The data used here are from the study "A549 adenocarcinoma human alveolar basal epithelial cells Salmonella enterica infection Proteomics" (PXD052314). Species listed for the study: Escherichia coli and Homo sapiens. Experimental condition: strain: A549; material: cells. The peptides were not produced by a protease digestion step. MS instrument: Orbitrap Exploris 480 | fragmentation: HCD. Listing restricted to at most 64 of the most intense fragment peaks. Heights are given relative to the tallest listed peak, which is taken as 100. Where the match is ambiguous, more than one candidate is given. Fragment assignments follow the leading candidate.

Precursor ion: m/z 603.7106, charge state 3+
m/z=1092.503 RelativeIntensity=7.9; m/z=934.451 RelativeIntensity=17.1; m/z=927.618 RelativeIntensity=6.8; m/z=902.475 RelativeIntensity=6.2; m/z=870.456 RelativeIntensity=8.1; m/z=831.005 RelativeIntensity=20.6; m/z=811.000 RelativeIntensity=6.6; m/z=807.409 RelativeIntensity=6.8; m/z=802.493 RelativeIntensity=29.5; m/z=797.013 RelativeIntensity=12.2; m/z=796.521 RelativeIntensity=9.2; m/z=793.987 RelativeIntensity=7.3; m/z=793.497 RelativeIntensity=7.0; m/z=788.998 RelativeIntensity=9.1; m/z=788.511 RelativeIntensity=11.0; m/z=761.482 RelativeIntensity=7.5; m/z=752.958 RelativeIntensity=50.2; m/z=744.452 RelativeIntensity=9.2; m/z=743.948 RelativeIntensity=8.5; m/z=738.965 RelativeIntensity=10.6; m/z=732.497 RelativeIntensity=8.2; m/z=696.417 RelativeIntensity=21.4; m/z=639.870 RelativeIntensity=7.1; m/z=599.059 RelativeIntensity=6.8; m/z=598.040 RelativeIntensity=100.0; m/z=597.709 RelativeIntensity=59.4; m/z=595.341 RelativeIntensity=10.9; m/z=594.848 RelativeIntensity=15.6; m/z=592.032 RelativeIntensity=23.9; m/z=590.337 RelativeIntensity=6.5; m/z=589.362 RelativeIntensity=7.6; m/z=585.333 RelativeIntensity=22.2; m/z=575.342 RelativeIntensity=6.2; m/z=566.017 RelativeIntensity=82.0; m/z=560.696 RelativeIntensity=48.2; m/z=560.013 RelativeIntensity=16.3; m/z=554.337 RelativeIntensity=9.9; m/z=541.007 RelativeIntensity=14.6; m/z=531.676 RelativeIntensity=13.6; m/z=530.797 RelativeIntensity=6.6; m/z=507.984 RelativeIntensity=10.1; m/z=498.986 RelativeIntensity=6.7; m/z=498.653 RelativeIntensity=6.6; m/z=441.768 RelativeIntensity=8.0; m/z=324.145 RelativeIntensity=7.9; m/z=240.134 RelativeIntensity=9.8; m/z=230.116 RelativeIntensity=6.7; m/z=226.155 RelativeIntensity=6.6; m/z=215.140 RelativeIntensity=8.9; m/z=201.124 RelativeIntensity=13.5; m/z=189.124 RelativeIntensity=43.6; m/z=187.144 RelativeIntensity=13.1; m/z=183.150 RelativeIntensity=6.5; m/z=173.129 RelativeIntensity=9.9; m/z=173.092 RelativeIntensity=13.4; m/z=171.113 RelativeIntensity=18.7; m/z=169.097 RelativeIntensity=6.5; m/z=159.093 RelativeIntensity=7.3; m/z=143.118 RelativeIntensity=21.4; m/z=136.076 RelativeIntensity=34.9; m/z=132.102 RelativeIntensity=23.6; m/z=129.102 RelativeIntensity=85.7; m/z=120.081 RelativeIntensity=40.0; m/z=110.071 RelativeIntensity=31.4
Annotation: 132.102 [y1], 189.124 [y2], 560.696 [y15^3], 441.768 [b7^2], 811.000 [b14^2], 171.113 [y2-H2O], 590.337 [b10-NH3^2], 639.870 [b11-NH3^2], 696.417 [b12-NH3^2], 752.958 [b13-NH3^2], 802.493 [b14-NH3^2], 831.005 [b15-NH3^2], 173.092 [a2], 597.709 [p-H2O^3], 598.040 [p-NH3^3]
Peptide candidates:
  EAQKRLRASRVLLVGL (good)
Monoisotopic mass: 1808.1108 Da
Precursor mass error: -0.5 ppm
Organism: Homo sapiens
Measured neutral mass: 1808.110 Da
Order taken from the database: A2-R7, A8-V14